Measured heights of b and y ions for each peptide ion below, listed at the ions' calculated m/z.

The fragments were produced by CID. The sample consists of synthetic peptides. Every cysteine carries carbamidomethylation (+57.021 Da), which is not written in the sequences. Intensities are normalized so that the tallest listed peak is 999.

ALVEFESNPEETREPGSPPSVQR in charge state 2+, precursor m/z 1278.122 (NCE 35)
402.246(10) "y3"
560.308(10) "b5"
586.331(30) "y5"
605.320(10) "y11++"
655.844(90) "y12++"
683.383(290) "y6"
689.350(20) "b6"
720.365(60) "y13++"
770.416(70) "y7"
816.381(10) "b14++"
827.437(40) "y8"
833.413(160) "y15++"
864.907(30) "b15++"
890.425(90) "b8"
924.490(999) "y9"
933.951(450) "y17++"
998.472(20) "y18++"
1053.532(150) "y10"
1072.006(450) "y19++"
1116.521(20) "b10"
1136.527(50) "y20++"
1186.062(20) "y21++"
1209.633(20) "y11"
1242.604(20) "y22++"
1245.563(40) "b11"
1310.681(170) "y12"
1439.724(70) "y13"
1502.712(110) "b13"
1631.755(410) "b14"
1665.819(20) "y15"
1785.829(40) "b16"
1872.861(120) "b17"
1969.914(20) "b18"

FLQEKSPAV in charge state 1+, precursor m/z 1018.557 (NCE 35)
389.218(80) "b3"
501.303(50) "y5"
518.261(230) "b4"
630.346(30) "y6"
646.356(240) "b5"
733.388(999) "b6"
758.404(20) "y7"
830.441(30) "b7"
901.478(140) "b8"

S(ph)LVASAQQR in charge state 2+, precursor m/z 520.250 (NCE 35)
175.119(20) "y1"
281.090(50) "b2"
303.178(70) "y2"
380.158(939) "b3"
431.236(110) "y3"
451.195(180) "b4"
502.273(210) "y4"
538.227(30) "b5"
589.305(430) "y5"
609.264(10) "b6"
660.342(999) "y6"
737.323(20) "b7"
759.411(100) "y7"
865.382(20) "b8"